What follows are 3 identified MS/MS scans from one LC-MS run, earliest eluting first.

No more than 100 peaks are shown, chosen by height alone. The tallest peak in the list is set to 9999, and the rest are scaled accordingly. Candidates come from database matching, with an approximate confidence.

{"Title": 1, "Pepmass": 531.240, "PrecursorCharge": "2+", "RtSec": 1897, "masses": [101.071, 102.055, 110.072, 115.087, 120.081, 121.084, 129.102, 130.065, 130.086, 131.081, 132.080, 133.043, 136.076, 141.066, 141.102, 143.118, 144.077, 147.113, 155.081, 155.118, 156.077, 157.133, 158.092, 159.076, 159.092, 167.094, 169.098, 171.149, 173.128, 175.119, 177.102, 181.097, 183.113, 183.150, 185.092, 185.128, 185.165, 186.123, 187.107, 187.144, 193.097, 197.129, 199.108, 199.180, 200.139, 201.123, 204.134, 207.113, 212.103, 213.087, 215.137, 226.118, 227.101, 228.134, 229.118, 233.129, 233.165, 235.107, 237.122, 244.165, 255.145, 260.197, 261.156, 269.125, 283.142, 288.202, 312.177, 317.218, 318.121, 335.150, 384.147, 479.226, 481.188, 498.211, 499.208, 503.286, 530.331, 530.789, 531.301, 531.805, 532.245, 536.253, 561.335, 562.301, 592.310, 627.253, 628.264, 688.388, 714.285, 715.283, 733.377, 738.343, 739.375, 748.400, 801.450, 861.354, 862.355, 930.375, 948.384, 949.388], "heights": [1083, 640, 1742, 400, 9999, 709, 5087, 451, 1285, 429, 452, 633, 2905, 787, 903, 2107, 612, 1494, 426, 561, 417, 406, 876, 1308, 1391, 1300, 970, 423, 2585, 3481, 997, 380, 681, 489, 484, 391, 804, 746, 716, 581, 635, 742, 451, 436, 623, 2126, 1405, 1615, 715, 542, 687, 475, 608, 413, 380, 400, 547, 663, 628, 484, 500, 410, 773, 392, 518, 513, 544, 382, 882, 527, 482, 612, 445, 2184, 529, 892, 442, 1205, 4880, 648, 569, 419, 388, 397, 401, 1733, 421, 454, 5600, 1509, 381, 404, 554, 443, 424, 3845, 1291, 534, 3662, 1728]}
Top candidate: LSFSEYC[+57.0215]R [confident, 99%]
Labelled peaks: immonium E at 102.055; immonium F at 120.081; immonium F iso1 at 121.084; immonium C(cam) at 133.043; immonium Y at 136.076; y1-NH3 at 158.092; a2 at 173.128; y1 at 175.119; b2-H2O at 183.113; b2 at 201.123; int. SF-CO at 207.113; int. SF at 235.107; y2-NH3 at 318.121; y2 at 335.150; y3-NH3 at 481.188; y3 at 498.211; y4 at 627.253; y5 at 714.285; y5 iso1 at 715.283; y6 at 861.354; y6 iso1 at 862.355; y7-H2O at 930.375; y7 at 948.384; y7 iso1 at 949.388

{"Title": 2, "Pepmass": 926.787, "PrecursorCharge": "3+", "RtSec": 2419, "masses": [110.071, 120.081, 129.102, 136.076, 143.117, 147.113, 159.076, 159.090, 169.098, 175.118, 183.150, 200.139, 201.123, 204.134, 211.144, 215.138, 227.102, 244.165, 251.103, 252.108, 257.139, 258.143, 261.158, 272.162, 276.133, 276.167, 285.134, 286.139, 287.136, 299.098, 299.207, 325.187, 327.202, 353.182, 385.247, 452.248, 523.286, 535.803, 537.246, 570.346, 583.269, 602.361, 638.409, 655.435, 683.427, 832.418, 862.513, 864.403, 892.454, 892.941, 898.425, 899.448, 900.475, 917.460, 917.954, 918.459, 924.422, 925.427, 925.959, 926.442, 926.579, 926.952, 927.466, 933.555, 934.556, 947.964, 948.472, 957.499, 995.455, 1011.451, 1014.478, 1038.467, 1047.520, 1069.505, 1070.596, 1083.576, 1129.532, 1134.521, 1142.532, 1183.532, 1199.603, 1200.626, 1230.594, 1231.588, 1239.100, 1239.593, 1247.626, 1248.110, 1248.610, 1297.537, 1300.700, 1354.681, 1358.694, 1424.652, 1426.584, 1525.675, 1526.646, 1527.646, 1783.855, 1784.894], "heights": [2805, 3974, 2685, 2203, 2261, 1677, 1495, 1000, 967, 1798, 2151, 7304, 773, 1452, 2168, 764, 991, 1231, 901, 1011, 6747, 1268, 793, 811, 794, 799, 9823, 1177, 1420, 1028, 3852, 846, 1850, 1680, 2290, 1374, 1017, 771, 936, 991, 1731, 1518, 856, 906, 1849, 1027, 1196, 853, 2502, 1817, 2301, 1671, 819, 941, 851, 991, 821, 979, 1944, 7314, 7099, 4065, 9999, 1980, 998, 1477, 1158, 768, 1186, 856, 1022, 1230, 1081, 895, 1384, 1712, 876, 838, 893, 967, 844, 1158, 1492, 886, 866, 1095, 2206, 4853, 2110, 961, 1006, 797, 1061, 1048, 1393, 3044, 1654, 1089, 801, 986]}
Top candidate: HFPLEQDQPEEQTEHAFINVLTR [confident, 99%]
Labelled peaks: immonium H at 110.071; immonium F at 120.081; y1 at 175.118; a2 at 257.139; a2 iso1 at 258.143; y2 at 276.167; b2 at 285.134; b2 iso1 at 286.139; int. INV at 327.202; y9 2+ at 535.803; int. PLEQD at 583.269; y5 at 602.361; y7 at 862.513; y15 2+ at 892.454; y8 at 933.555; y8 iso1 at 934.556; y16-NH3 2+ at 947.964; y16-NH3 2+ iso1 at 948.472; b8 at 995.455; y18-NH3 2+ at 1069.505; y9 at 1070.596; y19 2+ at 1142.532; y21-NH3 2+ at 1239.100; y21-NH3 2+ iso1 at 1239.593; y21 2+ at 1247.626; y11 at 1300.700

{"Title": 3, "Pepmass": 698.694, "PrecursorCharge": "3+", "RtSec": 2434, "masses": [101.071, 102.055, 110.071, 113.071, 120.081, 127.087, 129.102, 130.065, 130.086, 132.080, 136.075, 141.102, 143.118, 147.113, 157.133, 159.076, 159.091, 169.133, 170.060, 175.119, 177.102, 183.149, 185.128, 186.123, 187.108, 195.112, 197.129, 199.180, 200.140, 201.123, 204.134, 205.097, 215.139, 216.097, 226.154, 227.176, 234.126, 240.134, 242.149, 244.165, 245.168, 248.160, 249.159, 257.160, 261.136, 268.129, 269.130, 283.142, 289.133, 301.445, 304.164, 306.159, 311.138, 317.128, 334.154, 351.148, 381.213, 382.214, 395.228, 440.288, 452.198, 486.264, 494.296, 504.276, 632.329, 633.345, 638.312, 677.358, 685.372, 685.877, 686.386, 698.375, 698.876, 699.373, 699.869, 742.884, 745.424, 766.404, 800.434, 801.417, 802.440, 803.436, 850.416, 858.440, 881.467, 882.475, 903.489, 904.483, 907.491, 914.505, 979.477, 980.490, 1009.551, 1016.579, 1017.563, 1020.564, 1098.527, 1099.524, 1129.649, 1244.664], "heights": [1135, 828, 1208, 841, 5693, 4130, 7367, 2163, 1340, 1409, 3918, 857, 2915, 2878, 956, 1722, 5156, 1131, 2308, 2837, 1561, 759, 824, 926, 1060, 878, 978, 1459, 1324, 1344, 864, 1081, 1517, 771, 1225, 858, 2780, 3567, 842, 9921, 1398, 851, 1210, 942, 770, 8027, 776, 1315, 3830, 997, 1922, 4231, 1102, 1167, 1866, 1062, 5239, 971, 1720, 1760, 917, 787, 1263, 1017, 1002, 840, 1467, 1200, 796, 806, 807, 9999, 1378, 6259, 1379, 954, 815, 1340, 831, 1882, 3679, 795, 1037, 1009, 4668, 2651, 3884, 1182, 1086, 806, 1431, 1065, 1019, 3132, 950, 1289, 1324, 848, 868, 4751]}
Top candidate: WFYIDFGGVKPAGSEPVPK [confident, 99%]
Labelled peaks: immonium E at 102.055; immonium F at 120.081; y1-H2O at 129.102; y1-NH3 at 130.086; immonium Y at 136.075; y1 at 147.113; immonium W at 159.091; int. AGS at 216.097; y2-H2O at 226.154; y2 at 244.165; y2 iso1 at 245.168; a2 at 306.159; b2 at 334.154; y4 at 440.288; y14 2+ at 685.372; y14 2+ iso1 at 685.877; y15 2+ at 742.884; y8-H2O at 766.404; y9 at 881.467; y9 iso1 at 882.475; y10 at 1009.551

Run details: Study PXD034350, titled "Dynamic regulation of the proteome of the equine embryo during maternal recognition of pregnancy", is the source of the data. The origin of the sample is Equus caballus. Embryo samples concentrated on 10K Amicon filters, short SDS-PAGE, in-gel reduction, alkylation, LysC and trypsin digestion; nano-LC on a 50 cm C18 EasySpray column coupled to a Q Exactive HF-X, data-dependent acquisition, MaxQuant analysis. Digest: trypsin. The data were collected using HCD fragmentation.